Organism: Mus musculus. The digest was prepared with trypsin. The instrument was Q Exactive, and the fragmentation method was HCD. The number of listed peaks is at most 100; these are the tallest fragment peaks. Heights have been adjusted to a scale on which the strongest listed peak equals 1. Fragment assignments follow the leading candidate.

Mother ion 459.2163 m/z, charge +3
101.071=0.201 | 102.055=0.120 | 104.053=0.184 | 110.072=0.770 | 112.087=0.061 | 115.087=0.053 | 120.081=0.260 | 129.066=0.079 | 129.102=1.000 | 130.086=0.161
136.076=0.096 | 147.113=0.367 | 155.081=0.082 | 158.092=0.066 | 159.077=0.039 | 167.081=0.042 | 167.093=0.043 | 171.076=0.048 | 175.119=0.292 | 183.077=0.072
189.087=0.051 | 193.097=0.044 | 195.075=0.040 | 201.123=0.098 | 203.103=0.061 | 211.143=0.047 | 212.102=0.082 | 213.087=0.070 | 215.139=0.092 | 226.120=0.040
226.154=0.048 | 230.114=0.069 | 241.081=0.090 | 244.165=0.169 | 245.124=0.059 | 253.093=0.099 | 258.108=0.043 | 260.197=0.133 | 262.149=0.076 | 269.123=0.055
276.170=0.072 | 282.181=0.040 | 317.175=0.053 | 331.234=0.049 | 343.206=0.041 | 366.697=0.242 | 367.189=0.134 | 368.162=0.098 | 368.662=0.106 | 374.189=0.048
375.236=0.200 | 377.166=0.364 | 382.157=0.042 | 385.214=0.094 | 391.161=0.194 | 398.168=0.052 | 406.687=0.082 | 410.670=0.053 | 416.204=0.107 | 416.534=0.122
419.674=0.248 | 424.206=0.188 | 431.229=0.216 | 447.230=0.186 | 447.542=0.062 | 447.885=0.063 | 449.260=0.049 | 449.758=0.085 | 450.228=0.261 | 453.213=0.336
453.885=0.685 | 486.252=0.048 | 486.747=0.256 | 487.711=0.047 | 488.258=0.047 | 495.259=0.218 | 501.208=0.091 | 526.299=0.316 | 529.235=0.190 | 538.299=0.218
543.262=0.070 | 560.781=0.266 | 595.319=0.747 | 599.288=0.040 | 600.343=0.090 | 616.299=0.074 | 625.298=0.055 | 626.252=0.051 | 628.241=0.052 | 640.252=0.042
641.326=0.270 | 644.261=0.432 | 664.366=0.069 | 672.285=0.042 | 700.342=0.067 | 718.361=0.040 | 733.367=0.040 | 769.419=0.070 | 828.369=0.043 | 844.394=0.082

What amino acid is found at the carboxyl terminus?
Arginine, written R.

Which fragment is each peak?
y1+ 175.119
y2+ 262.149
y3+ 375.236
y4+ 538.299
y5+ 595.319
y6++ 366.697
y7++ 424.206
y10+++ 416.204
b4+ 529.235
b5+ 644.261
b6++ 391.161
b7++ 419.674
b8++ 501.208
y1-NH3+ 158.092
y2-NH3+ 245.124
b2-NH3+ 269.123
b5-H2O+ 626.252
b6-H2O++ 382.157
b7-H2O++ 410.670
a1+ 102.055
prec-H2O+++ 453.213
imm Q 101.071
imm H 110.072
imm R-NH3 112.087
imm Y 136.076

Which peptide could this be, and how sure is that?
ERQDDHGYISR [secure, 99%]